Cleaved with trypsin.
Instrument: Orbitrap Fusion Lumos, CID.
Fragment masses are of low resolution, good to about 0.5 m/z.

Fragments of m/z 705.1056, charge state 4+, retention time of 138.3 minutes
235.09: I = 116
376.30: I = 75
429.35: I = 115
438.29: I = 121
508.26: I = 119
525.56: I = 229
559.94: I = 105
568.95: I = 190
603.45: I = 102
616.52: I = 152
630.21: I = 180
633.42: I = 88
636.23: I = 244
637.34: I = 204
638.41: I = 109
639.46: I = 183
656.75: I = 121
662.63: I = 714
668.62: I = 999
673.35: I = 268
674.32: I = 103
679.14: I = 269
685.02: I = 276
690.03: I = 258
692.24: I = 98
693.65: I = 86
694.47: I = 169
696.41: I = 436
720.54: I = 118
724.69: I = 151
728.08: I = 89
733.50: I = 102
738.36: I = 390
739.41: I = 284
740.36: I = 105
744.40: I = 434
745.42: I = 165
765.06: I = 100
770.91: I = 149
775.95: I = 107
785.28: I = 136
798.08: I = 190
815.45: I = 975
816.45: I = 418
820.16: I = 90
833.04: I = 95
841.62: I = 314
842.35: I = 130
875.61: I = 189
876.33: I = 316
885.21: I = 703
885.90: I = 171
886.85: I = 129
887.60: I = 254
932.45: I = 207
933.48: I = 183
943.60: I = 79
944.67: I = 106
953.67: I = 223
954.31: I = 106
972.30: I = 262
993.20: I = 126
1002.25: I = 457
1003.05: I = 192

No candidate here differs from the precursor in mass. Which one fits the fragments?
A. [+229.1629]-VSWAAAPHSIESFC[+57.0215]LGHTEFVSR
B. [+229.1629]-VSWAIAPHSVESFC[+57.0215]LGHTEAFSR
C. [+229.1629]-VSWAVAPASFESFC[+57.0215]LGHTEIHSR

Answer: A
Matched b and y ions by option: 31 for A, 8 for B and 4 for C.

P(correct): 99%
Marked peaks: 438.29 (y7²⁺) | 508.26 (y4) | 568.95 (b9²⁺) | 603.45 (y10²⁺) | 637.34 (y5) | 638.41 (y5 13C) | 668.62 (y17³⁺) | 673.35 (b4) | 674.32 (b4 13C) | 690.03 (b11²⁺) | 720.54 (y12²⁺) | 733.50 (b12²⁺) | 738.36 (y6) | 744.40 (b5) | 745.42 (b5 13C) | 798.08 (b13-H2O²⁺) | 815.45 (b6) | 816.45 (b6 13C) | 841.62 (y14²⁺) | 885.21 (y15²⁺) | 932.45 (y8) | 943.60 (b15²⁺) | 953.67 (y16²⁺) | 1002.25 (y17²⁺)